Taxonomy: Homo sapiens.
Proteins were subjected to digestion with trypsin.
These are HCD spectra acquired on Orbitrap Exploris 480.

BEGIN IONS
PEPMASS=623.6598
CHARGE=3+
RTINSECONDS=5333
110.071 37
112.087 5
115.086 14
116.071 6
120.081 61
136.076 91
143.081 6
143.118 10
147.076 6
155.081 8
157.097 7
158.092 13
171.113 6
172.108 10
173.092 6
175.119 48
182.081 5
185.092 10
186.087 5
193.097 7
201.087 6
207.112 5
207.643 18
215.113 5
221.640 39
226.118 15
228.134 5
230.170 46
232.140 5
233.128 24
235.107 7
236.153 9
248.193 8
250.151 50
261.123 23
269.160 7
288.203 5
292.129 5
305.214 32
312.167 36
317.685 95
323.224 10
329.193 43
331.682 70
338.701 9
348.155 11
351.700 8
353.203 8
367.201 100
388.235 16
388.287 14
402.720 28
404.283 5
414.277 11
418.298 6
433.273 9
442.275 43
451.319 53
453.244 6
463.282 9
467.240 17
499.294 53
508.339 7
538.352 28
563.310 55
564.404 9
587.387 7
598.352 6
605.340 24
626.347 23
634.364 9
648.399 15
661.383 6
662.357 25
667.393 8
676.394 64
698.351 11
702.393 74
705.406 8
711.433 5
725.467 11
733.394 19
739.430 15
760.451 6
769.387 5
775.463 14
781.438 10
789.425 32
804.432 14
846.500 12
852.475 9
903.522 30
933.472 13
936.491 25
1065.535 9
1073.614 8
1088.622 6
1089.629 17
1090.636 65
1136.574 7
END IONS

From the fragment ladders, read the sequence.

Taking the precursor at m/z 623.6598 with its charge of 3+, we get a neutral mass of 1867.958 Da.

y ladder, starting at 19.018 for water plus a proton, read from the C-terminus:
y1 175.119: +156.101 = R
y2 232.140: +57.021 = G
y3 329.193: +97.053 = P
y5 605.340: +276.147 = possibly L/I + Y (order not shown)
y6 702.393: +97.053 = P
y7 789.425: +87.032 = S
y8 936.491: +147.066 = F
y9 1065.535: +129.044 = E
y10 1136.574: +71.039 = A
Last y ion to whole peptide (MH+): 732.39 = an unresolved gap

Reading from the N-terminal end, the b series starts at a proton (1.007):
b1 442.275: +441.268 = H with the terminal +304.21
b2 499.294: +57.019 = G
b3 662.357: +163.063 = Y
b4 733.394: +71.037 = A
b5 804.432: +71.038 = A
b6 933.472: +129.040 = E

Reading, N- to C-terminus: (tmtpro)-HGYAAEFSP[276.147]PGR (unresolved stretches are given as masses).

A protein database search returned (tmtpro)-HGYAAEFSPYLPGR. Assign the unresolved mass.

276.147: YL, 276.147 by calculation
The peptide's calculated mass is 1867.954 Da.

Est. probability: 0.99
Fragment ions: y1+ = 175.119, y2+ = 232.140, y3+ = 329.193, y5+ = 605.340, y6+ = 702.393, y6++ = 351.700, y7+ = 789.425, y8+ = 936.491, y9+ = 1065.535, y10+ = 1136.574, b1+ = 442.275, b1++ = 221.640, b2+ = 499.294, b2++ = 250.151, b3+ = 662.357, b3++ = 331.682, b4+ = 733.394, b4++ = 367.201, b5+ = 804.432, b5++ = 402.720, b6+ = 933.472, b6++ = 467.240, y1-NH3+ = 158.092, y2-NH3+ = 215.113, y3-NH3+ = 312.167, a1+ = 414.277, a3+ = 634.364, internal AA-CO = 115.086, internal AA = 143.081, internal PG = 155.081, internal SP-CO = 157.097, internal AE-CO = 173.092, internal SP = 185.092, internal AE = 201.087, internal YA-CO = 207.112, internal PY-CO = 233.128, internal YA = 235.107, internal PY = 261.123, internal GYA = 292.129, internal AEF = 348.155, immonium H = 110.071, immonium R-NH3 = 112.087, immonium F = 120.081, immonium Y = 136.076, tag ion = 305.214
Probable second peptide in the scan: (tmtpro)-SGNIVAGIANESK(tmtpro), charge 3, m/z 623.36; its peaks: y1+ = 451.319, y2+ = 538.352, b3+ = 563.310, y3+ = 667.393, b4+ = 676.394, b5+ = 775.463, y4+ = 781.438, b6+ = 846.500, y5+ = 852.475, b7+ = 903.522